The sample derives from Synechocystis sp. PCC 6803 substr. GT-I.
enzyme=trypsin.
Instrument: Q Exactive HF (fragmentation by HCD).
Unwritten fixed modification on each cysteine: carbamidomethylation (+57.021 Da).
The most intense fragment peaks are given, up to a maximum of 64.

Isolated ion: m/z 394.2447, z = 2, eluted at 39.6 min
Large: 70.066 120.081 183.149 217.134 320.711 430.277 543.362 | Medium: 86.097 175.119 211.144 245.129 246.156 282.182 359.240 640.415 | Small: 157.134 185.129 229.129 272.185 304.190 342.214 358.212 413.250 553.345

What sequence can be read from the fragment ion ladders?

For the precursor at m/z 394.2447 in charge state 2+, the neutral mass is 786.475 Da.

y ions, from the C-terminus, starting at water plus a proton (19.018):
y1 175.119: +156.101 = R
y2 246.156: +71.037 = A
y3 359.240: +113.084 = L/I
y4 430.277: +71.037 = A
y5 543.362: +113.085 = L/I
y6 640.415: +97.053 = P
Final y -> MH+: 147.07 = F

b ladder from the N-terminus, baseline proton = 1.007:
b2 245.129: +244.122 = a gap that may be F + P, or L/I + M (this step gives no order)
b3 358.212: +113.083 = L/I

matched_peptide = FPIAIAR; calculated_mass = 786.475 Da. Telling L from I takes more than these masses.

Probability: 0.99
Identified fragments: 70.066 = imm(P), 86.097 = imm(L/I), 120.081 = imm(F), 157.134 = IA-CO internal, 175.119 = y1, 183.149 = PI-CO internal, 185.129 = IA internal, 211.144 = PI internal, 217.134 = a2, 229.129 = y2-NH3, 245.129 = b2, 246.156 = y2, 272.185 = y5 2+, 282.182 = PIA internal, 320.711 = y6 2+, 342.214 = y3-NH3, 358.212 = b3, 359.240 = y3, 413.250 = y4-NH3, 430.277 = y4, 543.362 = y5, 640.415 = y6